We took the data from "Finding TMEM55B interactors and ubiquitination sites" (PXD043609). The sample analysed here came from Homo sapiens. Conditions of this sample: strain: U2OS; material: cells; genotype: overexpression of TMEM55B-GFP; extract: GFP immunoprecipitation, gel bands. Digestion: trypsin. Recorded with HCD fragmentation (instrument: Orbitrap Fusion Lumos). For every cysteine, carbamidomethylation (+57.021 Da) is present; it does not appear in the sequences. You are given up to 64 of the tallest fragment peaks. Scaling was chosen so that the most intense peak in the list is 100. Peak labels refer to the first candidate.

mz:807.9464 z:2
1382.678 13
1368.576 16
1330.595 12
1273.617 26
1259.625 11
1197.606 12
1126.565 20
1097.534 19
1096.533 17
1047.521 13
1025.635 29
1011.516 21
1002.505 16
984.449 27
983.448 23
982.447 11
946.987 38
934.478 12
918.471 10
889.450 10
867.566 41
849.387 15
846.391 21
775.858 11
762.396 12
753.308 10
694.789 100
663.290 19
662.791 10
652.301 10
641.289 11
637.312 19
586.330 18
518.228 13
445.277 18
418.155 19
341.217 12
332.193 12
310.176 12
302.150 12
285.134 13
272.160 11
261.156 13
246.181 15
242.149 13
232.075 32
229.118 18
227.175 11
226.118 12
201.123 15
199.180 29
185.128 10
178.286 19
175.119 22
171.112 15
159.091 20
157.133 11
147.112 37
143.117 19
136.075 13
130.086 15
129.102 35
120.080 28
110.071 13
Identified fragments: 147.112 y1; 261.156 y2; 332.193 y3; 445.277 y4; 867.566 y8; 1025.635 y10; 129.102 y1-H2O; 130.086 y1-NH3; 120.080 immonium F
First choice: FAENQGTPLLVIANK - 90%
PTMs: none | Formula: C73H119N19O22 | Monoisotopic mass: 1613.8777 Da | Share of listed intensity explained: 19% | Bonds covered: 6 of 14 | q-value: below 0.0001 | Protein: ADP-ribosylation factor-like protein 4C (ARL4C, P56559) | Species: Homo sapiens | Neutral mass: 1613.878 Da